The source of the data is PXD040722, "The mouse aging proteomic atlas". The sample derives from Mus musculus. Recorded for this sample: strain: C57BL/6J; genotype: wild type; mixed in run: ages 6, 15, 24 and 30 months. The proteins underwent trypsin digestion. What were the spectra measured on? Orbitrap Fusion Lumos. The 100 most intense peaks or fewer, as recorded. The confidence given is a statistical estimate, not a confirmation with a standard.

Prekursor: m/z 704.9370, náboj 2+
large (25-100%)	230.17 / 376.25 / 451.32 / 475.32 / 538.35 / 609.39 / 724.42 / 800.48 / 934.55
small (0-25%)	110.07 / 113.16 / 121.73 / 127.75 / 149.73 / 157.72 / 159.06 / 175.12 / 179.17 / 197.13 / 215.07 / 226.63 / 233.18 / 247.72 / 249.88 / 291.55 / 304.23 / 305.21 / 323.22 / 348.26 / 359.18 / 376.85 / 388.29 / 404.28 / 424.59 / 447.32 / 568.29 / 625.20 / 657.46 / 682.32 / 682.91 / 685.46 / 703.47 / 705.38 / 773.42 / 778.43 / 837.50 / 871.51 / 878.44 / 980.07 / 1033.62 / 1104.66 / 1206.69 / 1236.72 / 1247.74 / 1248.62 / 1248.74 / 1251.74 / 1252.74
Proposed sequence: [TMTpro]-AVPLN[Deamidated]ASK[TMTpro]
Match confidence: 99%
Modifications: a TMTpro tag on the N-terminus, deamidation on N5 and a TMTpro tag on K8; Molecular formula: C51[13C]14H111N11[15N]4O18; Calculated mass: 1407.8583 Da; Cleavages seen: 7 of 7; Protein match: Vesicle-associated membrane protein-associated protein A (Vapa, Q9WV55); Position in protein: 147-154; Species: Mus musculus; Observed mass: 1407.859 Da
Fragment annotation: y1 = 451.32, y2 = 538.35, y3 = 609.39, y4 = 724.42, y5 = 837.50, y6 = 934.55, y7 = 1033.62, b1 = 376.25, b2 = 475.32, b4 = 685.46, b5 = 800.48, b6 = 871.51, a1 = 348.26, a2 = 447.32, a4 = 657.46, int. VP = 197.13, intact tag = 305.21